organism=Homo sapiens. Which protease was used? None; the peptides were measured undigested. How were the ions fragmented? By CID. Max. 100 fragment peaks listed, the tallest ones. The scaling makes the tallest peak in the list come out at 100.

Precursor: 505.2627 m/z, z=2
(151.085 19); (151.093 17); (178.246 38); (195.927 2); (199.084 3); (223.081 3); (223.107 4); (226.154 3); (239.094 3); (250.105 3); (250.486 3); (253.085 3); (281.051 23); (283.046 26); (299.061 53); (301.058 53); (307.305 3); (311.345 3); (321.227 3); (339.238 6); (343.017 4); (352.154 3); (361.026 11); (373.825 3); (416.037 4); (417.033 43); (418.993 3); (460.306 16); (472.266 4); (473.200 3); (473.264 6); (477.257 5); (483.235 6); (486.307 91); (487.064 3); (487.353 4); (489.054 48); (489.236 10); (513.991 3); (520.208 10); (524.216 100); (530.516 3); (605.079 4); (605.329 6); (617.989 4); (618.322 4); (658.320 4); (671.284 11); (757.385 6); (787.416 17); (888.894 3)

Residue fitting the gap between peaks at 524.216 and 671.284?
Between the peaks lies a gap of 147.068, matching phenylalanine (F), for which the residue mass is 147.068.

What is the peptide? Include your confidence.
KPLFPGM(+15.99)GF
Confidence: 0.98

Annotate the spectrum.
- y2, 223.107
- b2, 226.154
- b3-H2O, 321.227
- b3, 339.238
- parent-CH4SO++, 473.264
- b4, 486.307
- y5, 524.216
- y6, 671.284
- b7, 787.416